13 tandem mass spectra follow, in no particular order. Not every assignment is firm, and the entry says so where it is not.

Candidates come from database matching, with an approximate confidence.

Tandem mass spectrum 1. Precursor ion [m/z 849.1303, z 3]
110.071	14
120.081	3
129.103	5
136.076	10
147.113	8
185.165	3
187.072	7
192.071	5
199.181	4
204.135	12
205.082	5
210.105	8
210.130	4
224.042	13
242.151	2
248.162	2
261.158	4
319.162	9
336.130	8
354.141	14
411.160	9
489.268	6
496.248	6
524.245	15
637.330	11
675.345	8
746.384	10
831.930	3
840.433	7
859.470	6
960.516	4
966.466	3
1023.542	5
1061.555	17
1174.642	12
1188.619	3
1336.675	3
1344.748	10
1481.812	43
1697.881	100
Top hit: unidentified

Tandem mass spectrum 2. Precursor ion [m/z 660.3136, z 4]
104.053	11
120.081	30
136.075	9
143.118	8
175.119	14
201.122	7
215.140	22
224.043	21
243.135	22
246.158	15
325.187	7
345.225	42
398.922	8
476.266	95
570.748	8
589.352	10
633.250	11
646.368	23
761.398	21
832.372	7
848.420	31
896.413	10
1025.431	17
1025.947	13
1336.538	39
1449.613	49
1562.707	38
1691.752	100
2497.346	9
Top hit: unknown

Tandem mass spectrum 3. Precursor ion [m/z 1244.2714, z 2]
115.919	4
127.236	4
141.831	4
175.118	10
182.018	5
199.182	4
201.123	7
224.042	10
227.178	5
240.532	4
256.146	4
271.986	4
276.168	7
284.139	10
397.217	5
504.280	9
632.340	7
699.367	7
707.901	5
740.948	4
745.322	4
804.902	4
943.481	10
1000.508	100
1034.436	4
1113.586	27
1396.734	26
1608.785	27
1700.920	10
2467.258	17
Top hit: not identified

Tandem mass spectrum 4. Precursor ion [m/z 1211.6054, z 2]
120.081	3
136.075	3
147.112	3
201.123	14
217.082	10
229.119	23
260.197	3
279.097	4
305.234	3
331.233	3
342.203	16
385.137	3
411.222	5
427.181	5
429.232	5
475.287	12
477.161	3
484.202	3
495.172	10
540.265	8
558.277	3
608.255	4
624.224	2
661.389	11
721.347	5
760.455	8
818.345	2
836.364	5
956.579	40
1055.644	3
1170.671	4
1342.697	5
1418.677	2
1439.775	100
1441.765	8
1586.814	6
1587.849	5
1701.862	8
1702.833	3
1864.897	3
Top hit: no peptide assigned

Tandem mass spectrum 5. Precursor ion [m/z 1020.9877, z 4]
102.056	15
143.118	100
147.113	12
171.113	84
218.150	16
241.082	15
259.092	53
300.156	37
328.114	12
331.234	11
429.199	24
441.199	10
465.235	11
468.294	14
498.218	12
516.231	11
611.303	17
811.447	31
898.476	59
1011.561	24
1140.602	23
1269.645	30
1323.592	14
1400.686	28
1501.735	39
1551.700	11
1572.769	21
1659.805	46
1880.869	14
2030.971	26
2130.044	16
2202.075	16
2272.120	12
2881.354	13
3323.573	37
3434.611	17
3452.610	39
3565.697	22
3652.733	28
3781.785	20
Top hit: GLEDSIESINQHTDGQAAAVEQISATM(+15.99)QEISGSAQHLAK - 0.90
Formula: C168H274N50O66S
Calculated mass: 4079.9342 Da
Residues whose order the peaks leave open: G1-L2, D4-Q28, G32-Q35
Peak assignments:
147.11 → y1
218.15 → y2
331.23 → y3
468.29 → y4
811.45 → y8
898.48 → y9
1011.56 → y10
1140.60 → y11
3781.79 → y36
171.11 → b2
300.16 → b3
143.12 → a2
102.06 → E immonium

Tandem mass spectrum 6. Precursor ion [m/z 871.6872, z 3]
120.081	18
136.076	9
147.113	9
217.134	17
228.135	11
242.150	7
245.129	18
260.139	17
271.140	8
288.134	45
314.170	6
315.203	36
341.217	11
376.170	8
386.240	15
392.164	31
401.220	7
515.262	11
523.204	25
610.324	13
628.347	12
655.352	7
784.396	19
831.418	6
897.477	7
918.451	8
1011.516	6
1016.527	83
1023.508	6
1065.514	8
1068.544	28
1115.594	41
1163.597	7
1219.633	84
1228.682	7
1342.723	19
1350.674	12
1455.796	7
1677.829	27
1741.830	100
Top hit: unassigned

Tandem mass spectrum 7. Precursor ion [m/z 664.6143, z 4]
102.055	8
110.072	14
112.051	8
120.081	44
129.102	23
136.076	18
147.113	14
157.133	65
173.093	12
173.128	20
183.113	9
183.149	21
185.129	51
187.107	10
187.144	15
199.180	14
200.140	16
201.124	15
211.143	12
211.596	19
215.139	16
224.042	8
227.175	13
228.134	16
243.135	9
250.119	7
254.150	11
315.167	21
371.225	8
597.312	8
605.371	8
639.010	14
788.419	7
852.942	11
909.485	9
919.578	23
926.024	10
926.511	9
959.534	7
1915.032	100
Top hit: LAESLNLPLEQIMHM(+15.99)PQHILLAK - 0.50; or LAESLNLPLEQIM(+15.99)HMPQHILLAK - 0.40
The doubt is over which residue is modified.
Peak assignments under the best match:
147.11 → y1
919.58 → y8
788.42 → y13(2+)
852.94 → y14(2+)
909.49 → y15(2+)
1915.03 → y16
639.01 → y16(3+)
185.13 → b2
129.10 → y1-H2O
200.14 → y2-H2O
201.12 → y2-NH3
157.13 → a2
183.15 → LP-CO internal
199.18 → IL-CO internal
211.14 → LP internal
215.14 → LE-CO internal
227.18 → IL internal
228.13 → LN internal
243.14 → LE internal
315.17 → SLN internal
102.06 → E immonium
110.07 → H immonium

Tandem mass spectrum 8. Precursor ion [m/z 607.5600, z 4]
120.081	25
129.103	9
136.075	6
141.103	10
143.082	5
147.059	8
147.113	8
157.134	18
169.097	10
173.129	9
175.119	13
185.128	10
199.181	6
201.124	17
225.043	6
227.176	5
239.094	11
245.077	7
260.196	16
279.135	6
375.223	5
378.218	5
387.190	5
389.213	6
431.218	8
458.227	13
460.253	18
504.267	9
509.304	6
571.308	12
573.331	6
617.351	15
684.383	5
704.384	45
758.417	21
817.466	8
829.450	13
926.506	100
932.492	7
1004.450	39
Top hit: ALDSAIIAAADEC[+71.0371]SVPAGGALAVDR - 0.90
Peak assignments:
175.12 → y1
389.21 → y3
460.25 → y4
573.33 → y5
758.42 → y8
829.45 → y9
926.51 → y10
185.13 → b2
387.19 → b4
458.23 → b5
571.31 → b6
684.38 → b7
157.13 → a2
141.10 → PA-CO internal
143.08 → AA internal
169.10 → PA internal
199.18 → II-CO internal
227.18 → II internal
245.08 → DE internal

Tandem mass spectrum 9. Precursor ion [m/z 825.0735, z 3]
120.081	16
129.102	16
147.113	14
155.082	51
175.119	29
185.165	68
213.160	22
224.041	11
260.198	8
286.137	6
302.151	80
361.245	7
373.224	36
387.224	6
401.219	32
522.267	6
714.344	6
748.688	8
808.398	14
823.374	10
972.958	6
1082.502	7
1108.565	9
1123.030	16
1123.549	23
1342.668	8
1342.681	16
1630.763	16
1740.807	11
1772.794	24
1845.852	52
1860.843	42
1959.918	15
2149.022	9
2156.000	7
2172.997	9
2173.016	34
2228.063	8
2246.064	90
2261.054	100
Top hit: not identified

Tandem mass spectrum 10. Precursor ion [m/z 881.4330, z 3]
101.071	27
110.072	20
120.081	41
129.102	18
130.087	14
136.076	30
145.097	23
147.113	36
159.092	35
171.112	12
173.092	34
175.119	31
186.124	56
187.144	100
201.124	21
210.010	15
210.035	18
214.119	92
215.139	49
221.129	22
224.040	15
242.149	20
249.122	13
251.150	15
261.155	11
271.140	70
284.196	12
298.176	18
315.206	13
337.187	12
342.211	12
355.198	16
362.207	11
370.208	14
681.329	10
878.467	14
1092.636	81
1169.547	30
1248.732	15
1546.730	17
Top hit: not identified

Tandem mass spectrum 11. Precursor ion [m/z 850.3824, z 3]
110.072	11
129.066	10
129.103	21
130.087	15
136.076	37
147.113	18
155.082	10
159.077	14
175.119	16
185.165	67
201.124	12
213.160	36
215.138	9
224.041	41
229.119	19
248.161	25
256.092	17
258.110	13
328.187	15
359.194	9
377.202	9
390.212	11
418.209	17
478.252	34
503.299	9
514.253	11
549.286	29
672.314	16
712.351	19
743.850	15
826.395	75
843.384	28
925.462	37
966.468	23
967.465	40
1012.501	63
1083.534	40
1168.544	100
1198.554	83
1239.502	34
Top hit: unassigned

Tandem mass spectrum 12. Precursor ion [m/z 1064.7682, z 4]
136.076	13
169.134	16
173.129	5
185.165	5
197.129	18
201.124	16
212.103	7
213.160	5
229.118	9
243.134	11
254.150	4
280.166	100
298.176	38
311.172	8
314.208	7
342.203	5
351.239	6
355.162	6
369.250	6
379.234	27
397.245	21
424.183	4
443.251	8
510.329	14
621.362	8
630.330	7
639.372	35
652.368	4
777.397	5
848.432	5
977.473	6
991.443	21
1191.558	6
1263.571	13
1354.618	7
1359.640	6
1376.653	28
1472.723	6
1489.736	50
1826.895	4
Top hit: unassigned

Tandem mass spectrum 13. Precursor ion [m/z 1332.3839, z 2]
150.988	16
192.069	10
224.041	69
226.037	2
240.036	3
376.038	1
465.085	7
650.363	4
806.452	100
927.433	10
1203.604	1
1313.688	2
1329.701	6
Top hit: no confident match

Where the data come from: This sample is of Bacillus subtilis subsp. subtilis str. 168 origin. In-cell crosslinking mass spectrometry (DSSO crosslinker) and co-fractionation mass spectrometry were combined to identify protein–protein interactions in Bacillus subtilis 168. The interactions were then modelled with AlphaFold-Multimer. A whole-cell label-free proteome of untreated cells was used to estimate protein abundance. Enzyme: trypsin. Recorded on Q Exactive.